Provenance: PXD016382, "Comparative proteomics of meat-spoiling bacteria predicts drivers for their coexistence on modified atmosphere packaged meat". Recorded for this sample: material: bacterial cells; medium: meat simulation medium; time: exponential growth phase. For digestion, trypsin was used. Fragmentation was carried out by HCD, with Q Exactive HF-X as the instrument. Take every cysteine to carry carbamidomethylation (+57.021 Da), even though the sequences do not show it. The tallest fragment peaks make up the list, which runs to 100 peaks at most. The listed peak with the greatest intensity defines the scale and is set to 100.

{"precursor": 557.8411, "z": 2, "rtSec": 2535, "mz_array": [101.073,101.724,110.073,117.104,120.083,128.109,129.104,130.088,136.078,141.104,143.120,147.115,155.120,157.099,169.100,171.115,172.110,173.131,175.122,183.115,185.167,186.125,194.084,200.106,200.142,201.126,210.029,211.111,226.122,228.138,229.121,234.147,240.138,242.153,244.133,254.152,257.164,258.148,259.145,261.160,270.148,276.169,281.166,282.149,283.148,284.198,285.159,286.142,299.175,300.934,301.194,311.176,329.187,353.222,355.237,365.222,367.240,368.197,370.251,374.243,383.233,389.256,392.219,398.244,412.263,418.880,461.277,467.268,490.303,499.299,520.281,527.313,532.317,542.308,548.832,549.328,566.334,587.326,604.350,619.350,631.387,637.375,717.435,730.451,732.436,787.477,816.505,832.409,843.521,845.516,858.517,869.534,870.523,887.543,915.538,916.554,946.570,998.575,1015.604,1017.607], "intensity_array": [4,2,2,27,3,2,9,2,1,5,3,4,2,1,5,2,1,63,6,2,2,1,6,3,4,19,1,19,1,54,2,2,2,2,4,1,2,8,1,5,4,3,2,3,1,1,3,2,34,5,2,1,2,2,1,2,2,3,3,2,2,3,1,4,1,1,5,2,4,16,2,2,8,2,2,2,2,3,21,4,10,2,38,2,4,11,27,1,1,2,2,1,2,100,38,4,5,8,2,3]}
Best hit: VQAVINTLTR [high]
Mods: none | Theoretical neutral mass: 1113.6506 Da | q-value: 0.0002 | Neutral mass: 1113.668 Da | Order taken from the database: none
Fragment matches: Imm-Q 101.073; int AV-CO 143.120; int AV 171.115; int QA-CO 172.110; y1+ 175.122; int QA 200.106; a2+ 200.142; b2-NH3+ 211.111; b2+ 228.138; y2-NH3+ 259.145; y2+ 276.169; b3-H2O+ 281.166; b3-NH3+ 282.149; int AVI 284.198; b3+ 299.175; int INT-H2O 311.176; int INT 329.187; a4+ 370.251; y3+ 389.256; b4+ 398.244; int QAVI 412.263; y4+ 490.303; y9-H2O++ 499.299; prec-H2O++ 548.832; prec-NH3++ 549.328; y5-NH3+ 587.326; y5+ 604.350; y6+ 717.435; y7+ 816.505; y8-H2O+ 869.534; y8-NH3+ 870.523; y8+ 887.543; y9-NH3+ 998.575; y9+ 1015.604